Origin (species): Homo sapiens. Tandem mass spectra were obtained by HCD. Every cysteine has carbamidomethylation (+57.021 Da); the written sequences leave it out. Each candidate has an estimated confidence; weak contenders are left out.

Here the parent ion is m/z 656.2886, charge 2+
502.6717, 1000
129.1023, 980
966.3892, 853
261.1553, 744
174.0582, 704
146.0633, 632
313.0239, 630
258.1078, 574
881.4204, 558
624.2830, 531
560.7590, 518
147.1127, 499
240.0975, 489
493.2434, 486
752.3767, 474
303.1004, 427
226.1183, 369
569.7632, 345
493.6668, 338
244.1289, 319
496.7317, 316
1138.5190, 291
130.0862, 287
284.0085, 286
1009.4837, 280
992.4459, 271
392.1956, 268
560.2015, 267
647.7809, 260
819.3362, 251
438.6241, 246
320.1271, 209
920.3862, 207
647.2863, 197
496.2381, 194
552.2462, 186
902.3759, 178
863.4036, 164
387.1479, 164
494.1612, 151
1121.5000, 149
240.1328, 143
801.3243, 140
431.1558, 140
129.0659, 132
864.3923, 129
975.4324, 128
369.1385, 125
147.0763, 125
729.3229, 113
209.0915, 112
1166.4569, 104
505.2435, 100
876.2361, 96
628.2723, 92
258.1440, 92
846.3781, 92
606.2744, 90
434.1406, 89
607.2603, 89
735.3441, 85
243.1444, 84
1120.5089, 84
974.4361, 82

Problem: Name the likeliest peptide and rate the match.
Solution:
1) [Acetyl]-MEQEKMTMNK: 0.99

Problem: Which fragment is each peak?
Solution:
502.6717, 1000 none
129.1023, 980 y1-H2O
966.3892, 853 none
261.1553, 744 y2
174.0582, 704 b1
146.0633, 632 a1
313.0239, 630 none
258.1078, 574 int EQ
881.4204, 558 y7
624.2830, 531 y5
560.7590, 518 y9-H2O 2+
147.1127, 499 y1
240.0975, 489 int EQ-H2O
493.2434, 486 y4
752.3767, 474 y6
303.1004, 427 b2
226.1183, 369 none
569.7632, 345 y9 2+
493.6668, 338 none
244.1289, 319 y2-NH3
496.7317, 316 y8-NH3 2+
1138.5190, 291 y9
130.0862, 287 y1-NH3
284.0085, 286 none
1009.4837, 280 y8
992.4459, 271 y8-NH3
392.1956, 268 y3
560.2015, 267 b4
647.7809, 260 parent-NH3 2+
819.3362, 251 b6
438.6241, 246 none
320.1271, 209 none
920.3862, 207 b7
647.2863, 197 parent-H2O 2+
496.2381, 194 y8-H2O 2+
552.2462, 186 none
902.3759, 178 b7-H2O
863.4036, 164 y7-H2O
387.1479, 164 int EQE
494.1612, 151 none
1121.5000, 149 y9-NH3
240.1328, 143 int EK-H2O
801.3243, 140 b6-H2O
431.1558, 140 b3
129.0659, 132 none
864.3923, 129 y7-NH3
975.4324, 128 none
369.1385, 125 int EQE-H2O
147.0763, 125 none
729.3229, 113 none
209.0915, 112 none
1166.4569, 104 none
505.2435, 100 y8 2+
876.2361, 96 none
628.2723, 92 none
258.1440, 92 int EK
846.3781, 92 none
606.2744, 90 y5-H2O
434.1406, 89 none
607.2603, 89 y5-NH3
735.3441, 85 none
243.1444, 84 y2-H2O
1120.5089, 84 y9-H2O
974.4361, 82 none

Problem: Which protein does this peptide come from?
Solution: NAD kinase (NADK, O95544), residues 3 to 12.